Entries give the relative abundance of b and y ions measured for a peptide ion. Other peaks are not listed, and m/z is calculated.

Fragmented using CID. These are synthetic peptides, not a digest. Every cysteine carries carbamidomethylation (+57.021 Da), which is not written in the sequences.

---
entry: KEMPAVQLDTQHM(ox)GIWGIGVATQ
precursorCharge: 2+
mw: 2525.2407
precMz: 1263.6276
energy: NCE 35
moz: [389.185,418.230,475.251,486.238,557.275,588.335,621.313,643.322,645.357,656.344,689.843,707.351,763.361,784.402,815.388,831.436,848.413,897.486,941.453,944.520,969.964,985.494,1001.541,1012.513,1026.506,1055.016,1069.539,1104.551,1113.561,1135.059,1140.069,1148.577,1190.593,1199.580,1241.620]
abundance: [2.8,1.5,3.1,3.0,3.4,6.0,1.6,1.1,11.9,18.1,0.8,3.2,1.6,11.2,2.4,21.1,3.4,15.3,10.5,4.3,14.7,8.1,7.6,66.8,53.1,27.9,10.4,56.2,10.3,18.0,41.6,11.5,100.0,16.7,40.4]
ann: ["b3","y4","y5","b4","b5","y6","b11++","y12++","y7","b6","b12++","y13++","b13++","b7","y15++","y8","b15++","b8","b16++","y9","b17++","y18++","y10","b9","b18++","b19++","y20++","b20++","b10","y21++","b21++","y11","b22++","y22++","b11"]

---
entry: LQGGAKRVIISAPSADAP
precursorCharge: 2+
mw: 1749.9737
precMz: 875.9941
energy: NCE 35
moz: [299.171,302.135,356.193,373.172,427.230,460.204,518.835,555.325,557.257,562.351,597.870,628.294,646.396,662.883,689.912,711.426,715.326,725.430,726.912,755.423,782.944,810.494,818.462,828.410,923.578,941.494,1036.663,1123.695,1194.732,1196.663,1291.784,1324.758,1378.817,1395.795,1449.854,1509.838,1564.881,1637.897]
abundance: [0.6,0.2,0.2,1.3,0.9,0.5,0.5,2.6,12.8,0.9,3.6,8.6,2.3,2.2,2.8,3.4,5.4,5.5,2.1,5.5,100.0,7.3,81.2,14.7,11.0,0.2,26.3,5.0,36.1,3.6,1.9,1.1,0.2,2.2,1.2,0.4,0.3,0.2]
ann: ["b3","y3","b4","y4","b5","y5","b10++","b6","y6","b11++","b12++","y7","b13++","y13++","b14++","b7","y8","b15++","y15++","y16++","b16++","b8","b17++","y9","b9","y10","b10","b11","b12","y12","b13","y13","b14","y14","b15","y16","b16","y17"]

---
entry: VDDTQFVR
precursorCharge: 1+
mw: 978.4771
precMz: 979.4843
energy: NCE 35
moz: [274.187,330.130,421.256,431.177,549.314,559.236,650.362,706.304,765.389,805.373,880.416]
abundance: [0.1,0.5,1.4,0.9,1.7,1.1,96.3,2.8,100.0,1.3,0.9]
ann: ["y2","b3","y3","b4","y4","b5","y5","b6","y6","b7","y7"]

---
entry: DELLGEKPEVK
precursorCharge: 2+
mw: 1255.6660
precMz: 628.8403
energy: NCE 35
moz: [245.077,246.181,358.161,365.211,375.224,393.206,393.721,450.263,471.245,472.277,506.806,528.266,571.327,600.372,657.309,729.414,785.404,786.436,882.457,899.520,1011.499,1012.604,1110.568]
abundance: [37.4,15.9,40.2,0.3,0.9,0.1,2.6,12.7,7.8,23.9,37.9,3.4,14.2,22.6,7.5,9.0,2.0,100.0,2.9,36.1,16.9,14.6,12.4]
ann: ["b2","y2","b3","y6++","y3","b7++","y7++","y8++","b4","y4","y9++","b5","y10++","y5","b6","y6","b7","y7","b8","y8","b9","y9","b10"]

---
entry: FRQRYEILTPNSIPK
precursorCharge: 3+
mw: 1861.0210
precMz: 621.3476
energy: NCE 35
moz: [222.644,244.166,294.672,304.177,328.192,357.250,376.204,378.716,432.235,435.258,440.725,444.282,491.800,497.267,553.809,556.322,558.325,588.336,604.333,637.853,652.859,655.377,709.881,715.904,751.400,753.397,756.425,779.933,809.939,858.465,869.509,880.442,982.593,993.526,1106.611,1111.636,1207.658,1274.699,1304.711,1505.786]
abundance: [0.1,30.2,0.8,0.7,0.6,0.8,0.9,0.4,1.1,0.3,8.1,0.8,2.1,3.8,1.6,0.7,1.3,0.9,10.0,0.3,0.6,3.1,15.7,0.8,0.7,50.1,3.1,3.8,100.0,0.9,1.5,1.1,2.8,0.2,0.4,0.2,0.1,0.3,0.1,0.1]
ann: ["y4++","y2","b4++","b2","y6++","y3","b5++","y7++","b3","y8++","b6++","y4","y9++","b7++","b8++","y10++","y5","b4","b9++","y11++","b10++","y6","b11++","y12++","b5","b12++","y7","y13++","b13++","b14++","y8","b6","y9","b7","b8","y10","b9","y11","b10","b12"]

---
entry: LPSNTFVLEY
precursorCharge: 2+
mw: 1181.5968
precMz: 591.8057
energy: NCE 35
moz: [182.081,211.144,298.176,311.124,412.219,424.208,513.267,523.276,660.335,670.345,759.404,771.392,872.488,885.435,972.467,1001.530,1069.520]
abundance: [26.8,0.5,3.5,15.9,1.5,19.6,10.1,8.6,11.5,5.3,29.7,2.6,38.5,0.9,0.3,100.0,0.6]
ann: ["y1","b2","b3","y2","b4","y3","b5","y4","b6","y5","b7","y6","b8","y7","y8","b9","y9"]

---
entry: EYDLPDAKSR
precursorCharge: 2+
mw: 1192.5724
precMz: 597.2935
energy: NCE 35
moz: [175.119,262.151,288.659,293.113,337.185,390.246,393.727,408.140,451.241,461.283,510.238,521.224,532.772,576.310,618.277,673.363,733.304,786.447,804.341,901.474,932.436,1019.468,1064.537]
abundance: [1.6,4.4,1.2,1.8,13.4,29.5,25.7,17.3,10.3,15.1,1.1,6.8,20.4,9.9,1.6,100.0,2.3,19.4,2.6,15.1,1.9,1.7,1.1]
ann: ["y1","y2","y5++","b2","y6++","y3","y7++","b3","y8++","y4","b9++","b4","y9++","y5","b5","y6","b6","y7","b7","y8","b8","b9","y9"]

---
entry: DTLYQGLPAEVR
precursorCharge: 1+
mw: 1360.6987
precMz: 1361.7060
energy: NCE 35
moz: [403.230,474.267,493.229,571.320,621.288,678.309,684.404,741.425,791.393,869.484,888.446,959.483,1032.547,1088.526,1145.631,1187.594,1246.679]
abundance: [0.1,0.1,0.5,3.3,0.1,1.1,1.2,3.3,1.4,1.3,0.1,0.2,2.6,0.4,3.3,0.6,100.0]
ann: ["y3","y4","b4","y5","b5","b6","y6","y7","b7","y8","b8","b9","y9","b10","y10","b11","y11"]

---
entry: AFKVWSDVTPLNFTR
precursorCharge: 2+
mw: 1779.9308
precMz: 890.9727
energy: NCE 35
moz: [276.167,347.208,417.711,423.235,446.276,467.245,474.269,537.278,566.295,575.299,622.837,632.355,650.362,668.338,679.859,717.872,719.388,747.415,753.393,781.920,834.414,848.462,855.454,933.483,947.531,1034.531,1062.558,1131.583,1149.590,1244.667,1335.669,1358.710,1434.738,1505.779,1562.833,1606.826]
abundance: [1.6,5.6,0.3,3.7,37.6,0.3,0.4,5.9,0.5,0.5,0.5,23.0,2.0,0.4,0.5,1.3,11.8,87.8,0.6,22.1,18.8,59.1,5.8,20.5,34.5,34.9,30.3,3.5,62.7,3.8,100.0,3.6,32.3,2.0,0.7,1.7]
ann: ["y2","b3","b7++","y3","b4","b8++","y8++","y4","b10++","y10++","b11++","b5","y5","y11++","b12++","y12++","b6","y6","b13++","y13++","b7","y7","y14++","b8","y8","b9","y9","b10","y10","b11","y11","b12","y12","b13","y13","b14"]

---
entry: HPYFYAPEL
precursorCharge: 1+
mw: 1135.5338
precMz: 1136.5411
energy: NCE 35
moz: [358.197,398.182,429.234,545.251,592.298,708.314,739.366,779.351,876.404,902.429,999.482,1005.446]
abundance: [35.2,3.8,13.7,19.0,6.6,17.3,12.0,100.0,3.2,50.4,35.3,14.2]
ann: ["y3","b3","y4","b4","y5","b5","y6","b6","b7","y7","y8","b8"]

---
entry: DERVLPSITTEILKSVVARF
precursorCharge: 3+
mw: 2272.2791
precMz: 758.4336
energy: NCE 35
moz: [245.077,296.184,307.169,322.187,393.224,399.211,401.178,403.748,455.753,460.290,492.293,500.246,506.277,516.832,556.801,581.353,591.361,613.330,621.322,631.877,677.864,678.393,682.401,710.383,734.406,782.459,797.415,798.454,806.488,830.985,841.970,887.527,891.504,910.499,919.572,941.038,976.557,1011.547,1032.656,1054.607,1079.633,1112.595,1161.699,1241.637,1262.747,1354.721,1363.794,1467.805,1476.878,1563.911,1595.900,1774.047]
abundance: [1.7,1.3,0.3,4.7,5.6,2.9,3.7,6.7,4.3,7.1,14.4,4.5,10.4,8.2,5.8,9.9,22.3,28.3,15.1,7.4,7.9,100.0,17.8,11.9,17.3,4.4,11.5,5.2,49.5,13.5,13.2,12.4,6.0,18.5,35.2,7.1,6.0,10.4,14.7,20.2,2.5,4.6,4.2,17.7,3.2,10.3,1.2,9.2,0.1,0.1,0.1,0.3]
ann: ["b2","y5++","b5++","y2","y3","b7++","b3","y7++","b8++","y8++","y4","b4","b9++","y9++","b10++","y10++","y5","b5","b11++","y11++","b12++","y6","y12++","b6","b13++","y14++","b7","b14++","y7","y15++","b15++","y16++","b16++","b8","y8","b17++","b18++","b9","y9","b19++","y19++","b10","y10","b11","y11","b12","y12","b13","y13","y14","b14","y16"]

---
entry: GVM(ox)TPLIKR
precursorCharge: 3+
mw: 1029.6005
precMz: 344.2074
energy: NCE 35
moz: [152.111,157.097,175.119,265.195,303.214,304.133,313.721,364.245,405.180,416.298,428.752,437.763,487.297,502.233,529.382,615.317,626.435,727.482,728.401]
abundance: [0.1,8.2,0.4,0.2,0.3,1.7,1.2,7.8,0.1,0.6,9.4,100.0,0.2,0.1,0.1,0.1,1.3,0.1,0.1]
ann: ["y2++","b2","y1","y4++","y2","b3","y5++","y6++","b4","y3","b8++","y7++","y8++","b5","y4","b6","y5","y6","b7"]

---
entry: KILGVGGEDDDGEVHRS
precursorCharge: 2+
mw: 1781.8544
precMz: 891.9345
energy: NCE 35
moz: [262.151,355.270,399.210,412.292,435.240,498.278,511.360,515.215,550.267,568.382,579.737,608.247,625.403,627.321,636.758,643.299,684.342,686.292,714.803,754.446,761.363,771.345,799.369,827.887,839.413,869.473,914.396,984.500,1029.423,1099.527,1156.548,1158.466,1215.487,1272.509,1285.591,1371.577,1384.659,1428.599,1521.718,1541.683,1654.767]
abundance: [2.2,4.6,11.5,2.9,0.2,19.5,18.1,1.6,2.2,4.9,3.9,1.3,2.2,3.5,10.0,1.5,100.0,7.4,12.7,10.7,1.7,58.5,54.0,21.9,46.7,32.6,40.7,38.5,20.7,63.2,1.3,8.3,26.0,94.5,12.2,14.6,9.2,36.0,6.4,14.1,2.3]
ann: ["y2","b3","y3","b4","b9++","y4","b5","y9++","b11++","b6","y10++","y11++","b7","y5","y12++","b13++","y6","y13++","y14++","b8","b15++","y15++","y7","y16++","b16++","b9","y8","b10","y9","b11","b12","y10","y11","y12","b13","y13","b14","y14","b15","y15","y16"]